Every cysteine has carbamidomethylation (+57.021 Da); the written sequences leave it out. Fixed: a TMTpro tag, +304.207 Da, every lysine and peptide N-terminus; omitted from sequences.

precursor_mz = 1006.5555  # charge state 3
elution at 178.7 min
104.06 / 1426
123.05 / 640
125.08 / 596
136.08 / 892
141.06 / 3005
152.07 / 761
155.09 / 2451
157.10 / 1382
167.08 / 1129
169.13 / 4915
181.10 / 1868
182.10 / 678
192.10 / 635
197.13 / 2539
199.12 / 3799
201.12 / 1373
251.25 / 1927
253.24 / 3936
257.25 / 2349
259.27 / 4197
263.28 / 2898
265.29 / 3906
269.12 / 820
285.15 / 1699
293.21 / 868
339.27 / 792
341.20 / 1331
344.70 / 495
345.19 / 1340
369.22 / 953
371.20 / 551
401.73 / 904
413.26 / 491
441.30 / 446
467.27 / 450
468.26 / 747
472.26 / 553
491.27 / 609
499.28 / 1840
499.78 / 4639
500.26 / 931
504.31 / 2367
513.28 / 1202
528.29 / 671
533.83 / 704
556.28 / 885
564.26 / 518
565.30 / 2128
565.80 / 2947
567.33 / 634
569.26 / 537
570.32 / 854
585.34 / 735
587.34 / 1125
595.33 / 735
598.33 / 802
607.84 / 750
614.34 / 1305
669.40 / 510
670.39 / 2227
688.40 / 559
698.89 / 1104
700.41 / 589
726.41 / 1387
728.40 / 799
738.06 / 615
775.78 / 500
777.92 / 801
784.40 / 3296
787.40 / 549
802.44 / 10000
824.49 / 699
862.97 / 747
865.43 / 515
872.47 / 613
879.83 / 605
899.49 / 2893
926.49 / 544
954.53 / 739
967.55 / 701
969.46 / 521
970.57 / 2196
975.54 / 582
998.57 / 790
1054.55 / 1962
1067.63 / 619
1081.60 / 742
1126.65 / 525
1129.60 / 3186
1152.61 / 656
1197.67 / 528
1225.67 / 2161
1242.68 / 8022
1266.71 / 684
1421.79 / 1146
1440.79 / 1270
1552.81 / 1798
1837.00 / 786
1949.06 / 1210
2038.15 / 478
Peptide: AQPSNPVMLPTMIGLLAEAGVQLLSY, 90%
Elemental formula: C130[13C]7H226N30[15N]2O39S2 | Calculated monoisotopic mass: 3016.6302 Da | Matched intensity: 27% | Bond coverage: 8 of 25 | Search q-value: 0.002 | Protein: D-3-phosphoglycerate dehydrogenase (Phgdh, G3HP75) | Residues the ladder does not order: A1-Q2, P3-S4, P10-T11, M12-Y26
Peak annotations: 104.06 M immonium, 136.08 Y immonium, 285.15 internal GVQ, 500.26 internal PTMIG, 504.31 b2, 670.39 b4-H2O, 688.40 b4, 802.44 b5, 899.49 b6, 998.57 b7, 1129.60 b8, 1225.67 b9-NH3, 1242.68 b9, 1440.79 b11, 1837.00 b15-H2O

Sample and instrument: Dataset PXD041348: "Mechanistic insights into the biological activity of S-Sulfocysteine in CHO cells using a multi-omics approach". Biological source: Cricetulus griseus. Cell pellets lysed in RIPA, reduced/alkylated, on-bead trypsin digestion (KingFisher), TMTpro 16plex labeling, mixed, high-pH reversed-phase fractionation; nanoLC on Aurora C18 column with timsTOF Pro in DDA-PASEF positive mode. Sample conditions: run type: fraction series; strain: CHO-K1 GS; material: cells; extract: tryptic peptides, high pH reversed-phase fraction; fraction: fraction 1. Digestion enzyme: trypsin. Note that the instrument was timsTOF Pro.